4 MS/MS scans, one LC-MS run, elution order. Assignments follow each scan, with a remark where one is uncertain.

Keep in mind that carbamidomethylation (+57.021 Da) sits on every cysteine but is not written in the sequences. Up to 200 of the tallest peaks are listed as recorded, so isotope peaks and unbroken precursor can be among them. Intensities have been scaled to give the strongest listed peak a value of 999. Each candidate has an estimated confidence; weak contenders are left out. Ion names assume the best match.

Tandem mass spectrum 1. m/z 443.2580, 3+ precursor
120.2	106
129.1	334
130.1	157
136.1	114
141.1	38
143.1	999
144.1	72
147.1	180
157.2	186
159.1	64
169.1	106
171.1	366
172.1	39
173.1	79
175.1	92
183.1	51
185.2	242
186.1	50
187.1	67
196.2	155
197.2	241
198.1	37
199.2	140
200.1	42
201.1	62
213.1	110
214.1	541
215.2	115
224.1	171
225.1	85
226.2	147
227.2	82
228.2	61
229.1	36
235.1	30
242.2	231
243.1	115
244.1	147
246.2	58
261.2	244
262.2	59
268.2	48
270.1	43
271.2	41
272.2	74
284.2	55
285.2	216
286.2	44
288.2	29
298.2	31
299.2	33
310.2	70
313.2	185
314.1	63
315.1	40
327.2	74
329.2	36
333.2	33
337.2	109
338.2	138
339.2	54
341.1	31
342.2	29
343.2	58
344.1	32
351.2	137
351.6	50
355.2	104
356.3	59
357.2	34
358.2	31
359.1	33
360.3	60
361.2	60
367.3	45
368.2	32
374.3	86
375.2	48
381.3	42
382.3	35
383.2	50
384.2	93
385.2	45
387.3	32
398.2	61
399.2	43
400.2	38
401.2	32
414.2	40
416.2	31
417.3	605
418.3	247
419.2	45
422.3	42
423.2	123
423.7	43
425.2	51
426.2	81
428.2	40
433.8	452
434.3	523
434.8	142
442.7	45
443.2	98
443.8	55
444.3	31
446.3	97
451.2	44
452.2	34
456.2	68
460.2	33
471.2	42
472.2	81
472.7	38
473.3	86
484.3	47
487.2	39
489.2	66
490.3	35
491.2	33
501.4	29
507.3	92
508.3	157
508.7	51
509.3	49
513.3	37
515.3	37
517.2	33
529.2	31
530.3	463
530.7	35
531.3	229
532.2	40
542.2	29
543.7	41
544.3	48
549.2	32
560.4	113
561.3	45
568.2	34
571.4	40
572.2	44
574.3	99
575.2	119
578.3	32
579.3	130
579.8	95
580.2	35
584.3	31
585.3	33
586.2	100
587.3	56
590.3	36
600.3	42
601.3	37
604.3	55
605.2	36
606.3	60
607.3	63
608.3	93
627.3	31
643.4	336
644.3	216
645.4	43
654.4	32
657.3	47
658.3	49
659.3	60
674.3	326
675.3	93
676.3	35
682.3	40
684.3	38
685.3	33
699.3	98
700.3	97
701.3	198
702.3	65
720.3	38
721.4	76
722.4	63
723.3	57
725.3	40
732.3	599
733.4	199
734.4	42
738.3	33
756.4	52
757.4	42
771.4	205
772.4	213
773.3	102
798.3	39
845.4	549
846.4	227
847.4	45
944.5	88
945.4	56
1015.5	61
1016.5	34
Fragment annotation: 143.1 = a2, 732.3 = y7, 845.4 = y8, 214.1 = a3, 171.1 = b2, 129.1 = y1-H2O, 242.2 = b3, 846.4 = y8 M+1, 733.4 = y7 M+1, 313.2 = b4, 147.1 = y1, 224.1 = b3-H2O, 508.3 = y10 2+, 579.3 = y12 2+, 423.2 = y8 2+, 560.4 = y5, 384.2 = b5, 944.5 = y9, 374.3 = y3, 1015.5 = y10, 246.2 = y2, 945.4 = y9 M+1, 561.3 = y5 M+1, 1016.5 = y10 M+1
Peptide: AVAAAVLGDAN[Deamidated]KVK (confident, 99%)
Modified residues: deamidation on N11
Chemical formula: C58H102N16O19
Theoretical neutral mass: 1326.7507 Da
Precursor neutral mass: 1326.752 Da
Order not fixed by the main ion series: A1-V2, G8-D9, A10-N11

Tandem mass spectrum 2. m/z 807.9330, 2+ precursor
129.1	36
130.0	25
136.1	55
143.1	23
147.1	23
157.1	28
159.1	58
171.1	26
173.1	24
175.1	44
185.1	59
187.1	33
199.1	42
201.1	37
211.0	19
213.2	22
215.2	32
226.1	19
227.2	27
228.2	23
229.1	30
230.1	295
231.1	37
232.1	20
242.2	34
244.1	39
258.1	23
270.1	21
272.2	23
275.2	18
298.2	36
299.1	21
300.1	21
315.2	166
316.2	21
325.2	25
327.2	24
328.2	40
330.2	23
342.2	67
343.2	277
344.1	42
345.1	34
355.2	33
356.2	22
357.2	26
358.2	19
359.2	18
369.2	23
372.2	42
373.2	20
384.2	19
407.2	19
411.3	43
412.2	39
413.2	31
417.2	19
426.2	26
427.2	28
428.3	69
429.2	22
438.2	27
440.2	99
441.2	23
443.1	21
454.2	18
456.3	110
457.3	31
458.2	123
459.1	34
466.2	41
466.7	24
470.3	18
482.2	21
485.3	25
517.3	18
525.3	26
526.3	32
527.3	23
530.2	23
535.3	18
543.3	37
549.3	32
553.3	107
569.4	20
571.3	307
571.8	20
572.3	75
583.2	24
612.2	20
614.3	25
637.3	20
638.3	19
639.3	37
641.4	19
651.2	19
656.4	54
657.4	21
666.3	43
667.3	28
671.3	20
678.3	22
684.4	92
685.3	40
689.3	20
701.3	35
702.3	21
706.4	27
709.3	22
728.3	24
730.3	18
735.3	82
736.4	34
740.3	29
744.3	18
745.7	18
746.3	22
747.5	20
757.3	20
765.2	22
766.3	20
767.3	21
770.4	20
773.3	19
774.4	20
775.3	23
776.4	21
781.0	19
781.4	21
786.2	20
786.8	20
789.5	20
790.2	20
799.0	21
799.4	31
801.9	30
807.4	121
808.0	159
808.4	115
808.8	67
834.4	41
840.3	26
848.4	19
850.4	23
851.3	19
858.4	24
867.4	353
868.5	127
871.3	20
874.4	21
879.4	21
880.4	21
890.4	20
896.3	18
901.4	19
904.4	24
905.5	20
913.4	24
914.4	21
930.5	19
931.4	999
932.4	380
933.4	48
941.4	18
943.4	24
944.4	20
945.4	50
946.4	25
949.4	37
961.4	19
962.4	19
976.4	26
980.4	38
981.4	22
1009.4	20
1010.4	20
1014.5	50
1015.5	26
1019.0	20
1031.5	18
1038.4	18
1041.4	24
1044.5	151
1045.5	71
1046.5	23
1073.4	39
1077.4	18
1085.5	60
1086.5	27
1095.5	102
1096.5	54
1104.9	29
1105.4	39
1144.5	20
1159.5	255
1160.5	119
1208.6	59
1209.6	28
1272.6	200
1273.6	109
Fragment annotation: 931.4 = y9, 932.4 = y9 M+1, 571.3 = b6, 230.1 = b3, 343.2 = b4, 1159.5 = y11, 1272.6 = y12, 315.2 = a4, 1044.5 = y10, 1160.5 = y11 M+1, 456.3 = b5, 1273.6 = y12 M+1, 553.3 = b6-H2O, 1095.5 = a12, 684.4 = b7, 735.3 = y7, 1045.5 = y10 M+1, 428.3 = a5, 159.1 = b2, 656.4 = a7, 175.1 = y1, 666.3 = b7-H2O, 834.4 = y8, 685.3 = b7 M+1, 328.2 = y3-NH3, 543.3 = a6, 736.4 = y7 M+1, 549.3 = y5, 457.3 = b5 M+1, 157.1 = y1-H2O, 438.2 = b5-H2O, 325.2 = b4-H2O, 327.2 = y3-H2O, 678.3 = y6, 781.4 = b8
Peptide: TGAIIDIPVGQ[Deamidated]GM[Oxidation]LGR (confident, 98%)
Modified residues: deamidation on Q11 and oxidation on M13
Chemical formula: C69H119N19O23S
Theoretical neutral mass: 1613.8447 Da
Precursor neutral mass: 1613.851 Da
Order not fixed by the main ion series: T1-G2, G12-G15

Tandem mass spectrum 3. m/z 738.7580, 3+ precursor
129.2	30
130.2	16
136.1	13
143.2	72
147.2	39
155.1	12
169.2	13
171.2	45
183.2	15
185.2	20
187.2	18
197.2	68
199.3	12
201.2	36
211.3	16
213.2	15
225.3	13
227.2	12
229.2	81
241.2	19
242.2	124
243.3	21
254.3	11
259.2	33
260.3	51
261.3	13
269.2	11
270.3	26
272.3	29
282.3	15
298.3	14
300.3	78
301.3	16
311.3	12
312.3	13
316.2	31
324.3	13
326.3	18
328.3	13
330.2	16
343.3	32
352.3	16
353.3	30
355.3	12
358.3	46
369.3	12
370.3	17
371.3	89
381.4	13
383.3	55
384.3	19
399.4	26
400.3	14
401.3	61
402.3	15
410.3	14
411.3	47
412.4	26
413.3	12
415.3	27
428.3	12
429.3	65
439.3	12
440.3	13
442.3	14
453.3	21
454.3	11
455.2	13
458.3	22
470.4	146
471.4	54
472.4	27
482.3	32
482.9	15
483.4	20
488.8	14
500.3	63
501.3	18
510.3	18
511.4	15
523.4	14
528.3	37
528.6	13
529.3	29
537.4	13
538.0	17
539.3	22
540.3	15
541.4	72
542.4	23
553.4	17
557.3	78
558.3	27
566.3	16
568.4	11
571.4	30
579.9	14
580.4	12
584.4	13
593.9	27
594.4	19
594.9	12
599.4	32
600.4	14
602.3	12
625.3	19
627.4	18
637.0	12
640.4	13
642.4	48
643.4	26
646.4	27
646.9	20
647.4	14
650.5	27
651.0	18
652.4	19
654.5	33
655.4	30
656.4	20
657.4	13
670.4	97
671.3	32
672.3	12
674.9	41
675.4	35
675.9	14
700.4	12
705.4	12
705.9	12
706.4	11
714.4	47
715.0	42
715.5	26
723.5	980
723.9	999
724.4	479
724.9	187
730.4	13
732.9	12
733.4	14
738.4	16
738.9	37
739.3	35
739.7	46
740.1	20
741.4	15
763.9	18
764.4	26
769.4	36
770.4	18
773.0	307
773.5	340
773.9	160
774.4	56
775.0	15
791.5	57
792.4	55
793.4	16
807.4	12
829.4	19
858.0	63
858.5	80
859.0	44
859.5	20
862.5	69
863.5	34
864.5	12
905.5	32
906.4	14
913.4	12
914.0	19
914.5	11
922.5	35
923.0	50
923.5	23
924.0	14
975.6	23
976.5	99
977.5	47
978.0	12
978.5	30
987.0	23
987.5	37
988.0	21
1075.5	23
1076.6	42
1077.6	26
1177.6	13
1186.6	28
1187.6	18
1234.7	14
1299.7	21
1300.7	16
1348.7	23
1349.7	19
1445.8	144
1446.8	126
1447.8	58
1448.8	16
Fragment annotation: 723.9 = y14 2+, 470.4 = b5, 371.3 = b4, 858.5 = y8, 143.2 = a2, 541.4 = b6, 471.4 = b5 M+1, 171.2 = b2, 654.5 = b7, 353.3 = b4-H2O, 272.3 = b3, 593.9 = b12 2+, 542.4 = b6 M+1
Peptide: LGTVVALNLSMSVANAAAKEVR (tentative, 50%)
Precursor neutral mass: 2213.252 Da

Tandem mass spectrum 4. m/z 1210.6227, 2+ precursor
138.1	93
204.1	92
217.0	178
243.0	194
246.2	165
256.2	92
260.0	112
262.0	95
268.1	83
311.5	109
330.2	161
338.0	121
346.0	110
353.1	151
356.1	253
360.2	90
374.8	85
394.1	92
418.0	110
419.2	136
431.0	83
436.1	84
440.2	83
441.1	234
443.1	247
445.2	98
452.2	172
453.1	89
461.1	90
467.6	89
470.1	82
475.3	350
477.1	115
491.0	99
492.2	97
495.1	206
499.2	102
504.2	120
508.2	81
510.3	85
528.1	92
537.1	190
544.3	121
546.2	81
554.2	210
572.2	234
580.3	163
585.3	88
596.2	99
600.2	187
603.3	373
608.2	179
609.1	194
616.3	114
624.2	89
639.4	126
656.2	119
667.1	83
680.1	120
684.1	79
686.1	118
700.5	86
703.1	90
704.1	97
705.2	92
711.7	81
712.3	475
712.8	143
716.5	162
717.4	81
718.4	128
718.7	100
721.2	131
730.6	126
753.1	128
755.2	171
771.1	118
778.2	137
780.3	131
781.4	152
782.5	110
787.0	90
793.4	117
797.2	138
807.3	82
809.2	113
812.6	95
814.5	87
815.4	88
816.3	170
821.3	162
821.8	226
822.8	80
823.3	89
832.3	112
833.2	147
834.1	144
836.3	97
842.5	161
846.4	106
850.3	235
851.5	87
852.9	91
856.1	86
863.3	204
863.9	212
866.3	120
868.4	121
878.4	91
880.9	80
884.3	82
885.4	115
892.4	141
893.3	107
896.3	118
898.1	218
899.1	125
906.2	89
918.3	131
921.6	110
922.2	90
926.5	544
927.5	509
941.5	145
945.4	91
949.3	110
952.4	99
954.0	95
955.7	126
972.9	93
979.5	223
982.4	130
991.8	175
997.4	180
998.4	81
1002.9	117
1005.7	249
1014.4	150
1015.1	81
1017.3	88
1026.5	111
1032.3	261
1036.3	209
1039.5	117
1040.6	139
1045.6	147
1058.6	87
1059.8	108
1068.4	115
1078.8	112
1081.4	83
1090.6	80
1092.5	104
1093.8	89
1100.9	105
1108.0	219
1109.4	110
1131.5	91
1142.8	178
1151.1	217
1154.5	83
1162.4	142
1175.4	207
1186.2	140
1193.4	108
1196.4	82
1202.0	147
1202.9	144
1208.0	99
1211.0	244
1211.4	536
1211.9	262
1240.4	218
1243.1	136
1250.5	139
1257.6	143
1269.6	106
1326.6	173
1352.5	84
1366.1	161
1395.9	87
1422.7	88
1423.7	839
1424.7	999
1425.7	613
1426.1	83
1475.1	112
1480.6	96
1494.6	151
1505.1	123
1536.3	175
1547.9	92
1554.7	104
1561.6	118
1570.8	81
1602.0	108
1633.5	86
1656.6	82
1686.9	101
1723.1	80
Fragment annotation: none made
Peptide: not identified
Precursor neutral mass: 2419.231 Da

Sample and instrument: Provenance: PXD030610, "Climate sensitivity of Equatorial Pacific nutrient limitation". Experimental condition: organism: marine plankton community; material: filtered near-surface seawater particles. Proteins were proteolysed with trypsin. Spectra from Orbitrap Fusion. Fragment m/z values are accurate only to about 0.5.